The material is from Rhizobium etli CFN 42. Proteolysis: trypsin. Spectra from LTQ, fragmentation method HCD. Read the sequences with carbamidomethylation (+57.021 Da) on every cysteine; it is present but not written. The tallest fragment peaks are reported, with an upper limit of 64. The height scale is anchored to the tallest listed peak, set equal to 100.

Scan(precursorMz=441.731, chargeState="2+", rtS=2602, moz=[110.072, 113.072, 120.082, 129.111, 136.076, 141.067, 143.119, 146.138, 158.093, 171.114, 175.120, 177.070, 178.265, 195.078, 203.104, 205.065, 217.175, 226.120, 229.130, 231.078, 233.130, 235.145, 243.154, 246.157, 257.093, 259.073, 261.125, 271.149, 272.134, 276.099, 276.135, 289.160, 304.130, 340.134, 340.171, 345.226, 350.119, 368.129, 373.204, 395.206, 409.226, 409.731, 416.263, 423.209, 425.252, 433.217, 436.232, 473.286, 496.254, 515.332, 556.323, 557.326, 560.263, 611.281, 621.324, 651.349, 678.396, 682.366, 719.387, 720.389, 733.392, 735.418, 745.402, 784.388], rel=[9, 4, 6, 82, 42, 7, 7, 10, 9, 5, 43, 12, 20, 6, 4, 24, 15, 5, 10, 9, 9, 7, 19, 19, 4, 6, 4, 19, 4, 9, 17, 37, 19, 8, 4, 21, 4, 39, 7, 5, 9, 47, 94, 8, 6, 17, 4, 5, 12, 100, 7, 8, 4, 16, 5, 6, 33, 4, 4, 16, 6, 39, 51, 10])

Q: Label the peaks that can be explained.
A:
- 175.120: y1 +R
- 246.157: y2 +A
- 345.226: y3 +V
- 416.263: y4 +A
- 515.332: y5 +V
- 678.396: y6 +Y
- 735.418: y7 +G
- 205.065: b2 +M[Oxidation]G
- 368.129: b3 +Y
- 158.093: y1-NH3
- 229.130: y2-NH3
- 141.067: b2-CH4SO
- 304.130: b3-CH4SO
- 350.119: b3-H2O
- 177.070: a2
- 340.134: a3
- 409.731: prec-CH4SO++
- 433.217: prec-NH3++
- 143.119: internal VA-CO
- 171.114: internal VA
- 136.076: immonium Y

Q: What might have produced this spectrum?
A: M[Oxidation]GYVAVAR
Match confidence: firm